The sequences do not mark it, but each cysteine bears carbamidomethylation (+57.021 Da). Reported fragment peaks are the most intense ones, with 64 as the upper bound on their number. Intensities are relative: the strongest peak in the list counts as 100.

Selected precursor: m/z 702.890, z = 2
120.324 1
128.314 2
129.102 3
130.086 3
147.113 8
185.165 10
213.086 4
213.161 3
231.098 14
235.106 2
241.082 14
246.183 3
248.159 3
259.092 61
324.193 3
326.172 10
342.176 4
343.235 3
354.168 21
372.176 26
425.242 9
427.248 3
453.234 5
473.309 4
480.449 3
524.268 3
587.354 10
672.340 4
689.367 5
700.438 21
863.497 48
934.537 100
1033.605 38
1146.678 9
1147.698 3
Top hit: EELVAYLNNIVK [confident]
Intensity explained: 89% | Bond coverage: 9 of 11 | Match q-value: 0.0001 | Precursor neutral mass: 1403.765 Da | Stretches of unproven order: N9-I10
Assigned peaks:
120.324 1 unknown
128.314 2 unknown
129.102 3 y1-H2O
130.086 3 y1-NH3
147.113 8 y1
185.165 10 internal LV-CO
213.086 4 unknown
213.161 3 internal LV
231.098 14 a2
235.106 2 internal AY
241.082 14 b2-H2O
246.183 3 y2
248.159 3 unknown
259.092 61 b2
324.193 3 unknown
326.172 10 unknown
342.176 4 internal LNN
343.235 3 unknown
354.168 21 b3-H2O
372.176 26 b3
425.242 9 unknown
427.248 3 unknown
453.234 5 b4-H2O
473.309 4 y4
480.449 3 unknown
524.268 3 b5-H2O
587.354 10 y5
672.340 4 unknown
689.367 5 unknown
700.438 21 y6
863.497 48 y7
934.537 100 y8
1033.605 38 y9
1146.678 9 y10
1147.698 3 unknown

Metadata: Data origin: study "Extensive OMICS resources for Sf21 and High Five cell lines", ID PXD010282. Species in the dataset: Spodoptera frugiperda and Trichoplusia ni. The sample: strain: High Five; material: cells; extract: tryptic peptides, high pH reversed-phase prefractionated; method: MaxQuant Andromeda peak list, HCD FTMS. Proteolysis was carried out with trypsin. Note that fragments of known charge are reported as if singly charged.